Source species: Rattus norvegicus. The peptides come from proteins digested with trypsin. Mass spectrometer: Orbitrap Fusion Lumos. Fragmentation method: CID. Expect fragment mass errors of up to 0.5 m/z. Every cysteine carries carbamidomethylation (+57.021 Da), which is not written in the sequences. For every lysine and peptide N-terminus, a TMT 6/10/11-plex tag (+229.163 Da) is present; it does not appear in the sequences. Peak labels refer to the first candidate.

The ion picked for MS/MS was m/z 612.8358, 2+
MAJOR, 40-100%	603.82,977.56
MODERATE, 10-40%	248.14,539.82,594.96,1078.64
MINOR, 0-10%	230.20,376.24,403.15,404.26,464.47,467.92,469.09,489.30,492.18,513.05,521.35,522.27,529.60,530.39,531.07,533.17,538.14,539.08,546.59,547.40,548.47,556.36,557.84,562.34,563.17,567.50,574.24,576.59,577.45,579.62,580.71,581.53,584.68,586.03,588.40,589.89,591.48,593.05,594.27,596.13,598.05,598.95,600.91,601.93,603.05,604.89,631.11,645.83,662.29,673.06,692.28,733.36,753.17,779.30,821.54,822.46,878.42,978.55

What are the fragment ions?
{"248.14": "y(2) +TQ", "404.26": "y(4) +GV", "533.17": "y(5) +E", "733.36": "y(7) +SL", "492.18": "b(2) +YV", "692.28": "b(4) +SL", "821.54": "b(5) +E", "878.42": "b(6) +G", "977.56": "b(7) +V", "1078.64": "b(8) +T", "230.20": "y(2)-H2O", "603.82": "p-H2O^2", "822.46": "b(5) 13C", "978.55": "b(7) 13C"}

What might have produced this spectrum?
YVSLEGVTQ
Match confidence: very strong, 99%
Other possibilities: none

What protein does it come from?
Liver carboxylesterase 1F (Ces1f, Q64573), residues 37 to 45.